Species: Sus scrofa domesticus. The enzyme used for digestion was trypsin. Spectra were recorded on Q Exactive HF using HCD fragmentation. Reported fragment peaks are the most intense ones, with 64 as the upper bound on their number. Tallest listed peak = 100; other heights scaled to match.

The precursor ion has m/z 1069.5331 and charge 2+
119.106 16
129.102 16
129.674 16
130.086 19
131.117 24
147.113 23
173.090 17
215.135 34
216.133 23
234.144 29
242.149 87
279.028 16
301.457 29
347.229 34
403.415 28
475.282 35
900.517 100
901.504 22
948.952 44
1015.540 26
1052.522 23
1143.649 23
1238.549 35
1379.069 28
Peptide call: LQTASDESYKDPTNIQLSK - 0.90
Elemental formula: C91H148N24O35; Bonds covered: 8 of 18; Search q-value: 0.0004; Residues whose order the peaks leave open: L1-Q2, T3-Y9, P12-I15
Identified fragments:
147.113,y1
234.144,y2
347.229,y3
475.282,y4
900.517,y8
1015.540,y9
1143.649,y10
948.952,y17^2+
242.149,b2
1238.549,b11
129.102,y1-18
130.086,y1-17
216.133,y2-18
173.090,internal TA